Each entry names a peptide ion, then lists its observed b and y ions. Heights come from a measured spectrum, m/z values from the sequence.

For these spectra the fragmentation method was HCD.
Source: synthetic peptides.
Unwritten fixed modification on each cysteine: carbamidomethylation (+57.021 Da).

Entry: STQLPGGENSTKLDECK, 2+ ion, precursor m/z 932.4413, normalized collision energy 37
peak 147.113 131 y1
peak 189.087 223 b2
peak 307.143 368 y2
peak 317.146 644 b3
peak 430.230 131 b4
peak 436.186 145 y3
peak 551.213 276 y4
peak 640.793 66 y11²⁺
peak 664.297 289 y5
peak 669.304 92 y12²⁺
peak 717.830 473 y13²⁺
peak 774.372 79 y14²⁺
peak 792.392 263 y6
peak 893.440 263 y7
peak 980.472 210 y8
peak 1094.515 171 y9
peak 1280.579 105 y11
peak 1337.600 237 y12
peak 1434.653 999 y13
peak 1547.737 39 y14

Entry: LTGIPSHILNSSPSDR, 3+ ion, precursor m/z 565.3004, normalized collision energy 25
peak 175.119 20 y1
peak 215.139 190 b2
peak 237.619 20 y4²⁺
peak 272.160 70 b3
peak 385.245 60 b4
peak 474.231 90 y4
peak 561.263 30 y5
peak 563.286 60 y10²⁺
peak 606.802 20 y11²⁺
peak 648.295 40 y6
peak 655.328 999 y12²⁺
peak 711.870 40 y13²⁺
peak 740.381 619 y14²⁺
peak 762.338 70 y7
peak 790.905 270 y15²⁺
peak 875.422 70 y8
peak 988.506 30 y9

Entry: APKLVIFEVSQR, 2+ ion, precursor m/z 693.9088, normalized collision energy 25
peak 169.097 130 b2
peak 175.119 50 y1
peak 297.192 340 b3
peak 303.178 40 y2
peak 390.210 140 y3
peak 410.276 619 b4
peak 489.278 160 y4
peak 509.345 629 b5
peak 609.864 919 y10²⁺
peak 618.321 200 y5
peak 622.429 420 b6
peak 658.390 430 y11²⁺
peak 765.389 679 y6
peak 769.497 150 b7
peak 878.473 999 y7
peak 898.540 90 b8
peak 977.541 929 y8
peak 997.608 80 b9
peak 1084.640 20 b10
peak 1090.625 599 y9
peak 1212.699 20 b11
peak 1218.720 180 y10

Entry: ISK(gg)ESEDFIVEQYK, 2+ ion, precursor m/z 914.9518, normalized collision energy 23
peak 147.113 70 y1
peak 310.176 180 y2
peak 438.235 230 y3
peak 443.261 260 b3
peak 567.277 480 y4
peak 572.304 320 b4
peak 659.336 60 b5
peak 666.346 460 y5
peak 760.367 50 b12²⁺
peak 779.430 170 y6
peak 788.378 130 b6
peak 814.894 999 y12²⁺
peak 841.899 50 b13²⁺
peak 858.410 949 y13²⁺
peak 903.405 150 b7
peak 926.498 240 y7
peak 1041.525 260 y8
peak 1050.474 160 b8
peak 1163.558 260 b9
peak 1170.568 220 y9
peak 1257.600 649 y10
peak 1262.626 280 b10
peak 1386.642 490 y11
peak 1391.669 150 b11
peak 1519.728 110 b12

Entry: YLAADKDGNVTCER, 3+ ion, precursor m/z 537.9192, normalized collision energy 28
peak 277.155 120 b2
peak 348.192 20 b3
peak 464.192 30 y3
peak 539.751 70 y9²⁺
peak 565.240 100 y4
peak 597.264 80 y10²⁺
peak 632.783 140 y11²⁺
peak 664.308 30 y5
peak 668.302 999 y12²⁺
peak 724.844 130 y13²⁺
peak 778.351 10 y6
peak 835.373 50 y7
peak 948.442 20 b9
peak 950.400 80 y8

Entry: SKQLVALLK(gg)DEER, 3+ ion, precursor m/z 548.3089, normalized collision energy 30
peak 175.119 140 y1
peak 216.134 240 b2
peak 304.162 210 y2
peak 314.195 40 b6²⁺
peak 344.193 130 b3
peak 370.737 40 b7²⁺
peak 395.688 250 y5²⁺
peak 433.204 220 y3
peak 452.230 420 y6²⁺
peak 457.277 150 b4
peak 508.772 220 y7²⁺
peak 544.291 140 y8²⁺
peak 548.231 939 y4
peak 556.345 190 b5
peak 593.825 70 y9²⁺
peak 627.382 480 b6
peak 650.367 40 y10²⁺
peak 714.396 50 y11²⁺
peak 740.466 450 b7
peak 790.369 999 y5
peak 853.551 150 b8
peak 903.453 629 y6
peak 1016.537 160 y7
peak 1087.574 170 y8
peak 1186.643 60 y9

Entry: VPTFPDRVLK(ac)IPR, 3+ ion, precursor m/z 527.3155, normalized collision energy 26
peak 197.128 77 b2
peak 298.176 19 b3
peak 462.311 38 y7²⁺
peak 568.351 615 y9²⁺
peak 641.885 461 y10²⁺
peak 692.409 999 y11²⁺
peak 740.935 576 y12²⁺

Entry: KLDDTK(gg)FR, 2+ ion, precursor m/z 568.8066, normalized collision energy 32
peak 175.119 60 y1
peak 242.186 80 b2
peak 322.187 40 y2
peak 357.213 60 b3
peak 472.240 60 b4
peak 504.759 20 y7²⁺
peak 564.325 60 y3
peak 665.373 290 y4
peak 780.400 250 y5
peak 815.426 10 b6
peak 895.427 999 y6
peak 962.494 20 b7
peak 1008.511 759 y7

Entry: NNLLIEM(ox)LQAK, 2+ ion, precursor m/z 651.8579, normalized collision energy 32
peak 147.113 70 y1
peak 218.150 80 y2
peak 229.093 999 b2
peak 342.177 799 b3
peak 346.208 80 y3
peak 455.261 110 b4
peak 459.293 90 y4
peak 568.345 20 b5
peak 606.328 110 y5
peak 735.371 350 y6
peak 848.455 519 y7
peak 961.539 420 y8
peak 1074.623 130 y9